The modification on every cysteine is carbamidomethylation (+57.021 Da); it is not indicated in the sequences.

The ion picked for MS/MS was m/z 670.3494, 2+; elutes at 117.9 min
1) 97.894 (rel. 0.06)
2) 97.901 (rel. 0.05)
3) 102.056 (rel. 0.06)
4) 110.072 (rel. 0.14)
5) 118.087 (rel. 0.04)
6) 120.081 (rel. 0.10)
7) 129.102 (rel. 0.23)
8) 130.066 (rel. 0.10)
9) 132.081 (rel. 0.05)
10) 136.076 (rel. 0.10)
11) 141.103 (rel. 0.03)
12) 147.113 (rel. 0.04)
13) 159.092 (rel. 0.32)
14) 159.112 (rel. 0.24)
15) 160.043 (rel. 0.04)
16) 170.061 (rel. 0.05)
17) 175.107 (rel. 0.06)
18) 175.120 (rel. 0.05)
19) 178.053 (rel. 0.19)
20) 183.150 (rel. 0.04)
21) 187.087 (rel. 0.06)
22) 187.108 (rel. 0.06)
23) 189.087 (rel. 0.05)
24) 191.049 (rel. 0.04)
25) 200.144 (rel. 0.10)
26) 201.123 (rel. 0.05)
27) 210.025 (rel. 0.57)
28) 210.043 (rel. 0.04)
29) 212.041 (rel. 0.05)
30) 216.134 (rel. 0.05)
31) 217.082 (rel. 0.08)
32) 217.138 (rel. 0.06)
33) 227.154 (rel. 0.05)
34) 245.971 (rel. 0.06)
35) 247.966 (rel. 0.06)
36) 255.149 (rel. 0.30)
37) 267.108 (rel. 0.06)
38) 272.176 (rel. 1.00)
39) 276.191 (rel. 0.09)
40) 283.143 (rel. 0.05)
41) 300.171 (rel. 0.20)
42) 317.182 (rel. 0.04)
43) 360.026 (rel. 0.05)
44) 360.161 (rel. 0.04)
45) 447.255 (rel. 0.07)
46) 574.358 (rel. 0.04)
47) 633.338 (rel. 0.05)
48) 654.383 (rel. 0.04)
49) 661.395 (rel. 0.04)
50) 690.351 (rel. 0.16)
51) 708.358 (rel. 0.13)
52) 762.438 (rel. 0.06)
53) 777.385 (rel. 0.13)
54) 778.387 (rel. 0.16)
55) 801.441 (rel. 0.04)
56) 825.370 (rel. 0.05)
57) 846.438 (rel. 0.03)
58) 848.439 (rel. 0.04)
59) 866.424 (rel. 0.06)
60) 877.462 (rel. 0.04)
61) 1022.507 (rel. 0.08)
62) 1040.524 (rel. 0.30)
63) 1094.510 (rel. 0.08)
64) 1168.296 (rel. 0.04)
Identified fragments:
| m/z | ion |
|---|---|
| 118.087 | y1 |
| 136.076 | Y immonium |
| 159.092 | W immonium |
| 175.107 | y2 |
| 272.176 | a2 |
| 300.171 | b2 |
| 317.182 | internal TSK |
| 574.358 | y6 |
| 661.395 | y7 |
| 762.438 | y8 |
| 877.462 | y9 |
| 1022.507 | y10-H2O |
| 1040.524 | y10 |
Candidate: WIYDTSKLASGV - very strong
PTMs: none | Elemental formula: C62H94N14O19 | Calculated mass: 1338.6820 Da | Mass error: +1.7 ppm | Matched intensity: 34% | Observed mass: 1338.684 Da | Specificity: one end was not made by the enzyme

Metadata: Biological source: Arabidopsis thaliana. Proteins were cut into peptides with trypsin. The peptides were measured on Q Exactive.